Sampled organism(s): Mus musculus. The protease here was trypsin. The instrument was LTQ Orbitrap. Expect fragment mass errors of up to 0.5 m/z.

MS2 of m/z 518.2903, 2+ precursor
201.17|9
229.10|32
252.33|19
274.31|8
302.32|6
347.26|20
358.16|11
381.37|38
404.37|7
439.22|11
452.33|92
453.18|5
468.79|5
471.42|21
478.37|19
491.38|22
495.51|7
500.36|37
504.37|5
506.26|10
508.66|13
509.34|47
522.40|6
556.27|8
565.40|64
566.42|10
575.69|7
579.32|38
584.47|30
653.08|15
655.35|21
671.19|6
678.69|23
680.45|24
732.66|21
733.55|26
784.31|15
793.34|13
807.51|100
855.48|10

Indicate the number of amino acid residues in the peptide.
Number of residues: 9.

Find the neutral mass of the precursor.
By the relation M = (m/z − 1.00728) × 2, M is 1034.566 Da.

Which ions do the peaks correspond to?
{"a2": 201.17, "b2": 229.10, "y2": 252.33, "b3": 358.16, "y3": 381.37, "y7 2+": 404.37, "y4": 452.33, "y8 2+": 468.79, "b4": 471.42, "precursor-H2O 2+": 509.34, "y5": 565.40, "b5": 584.47, "b6": 655.35, "y6": 678.69, "b7": 784.31, "y7": 807.51, "b8": 855.48}

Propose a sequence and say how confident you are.
VEELLAEAR(+6) (prob. 99%)

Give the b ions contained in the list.
b2, b3, b4, b5, b6, b7 and b8.

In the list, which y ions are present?
y2, y3, y4, y5, y6, y7 and y8.

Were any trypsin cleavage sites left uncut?
Missed sites: 0.

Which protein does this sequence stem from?
Galactokinase (Galk1, Q9R0N0), residues 9 to 17.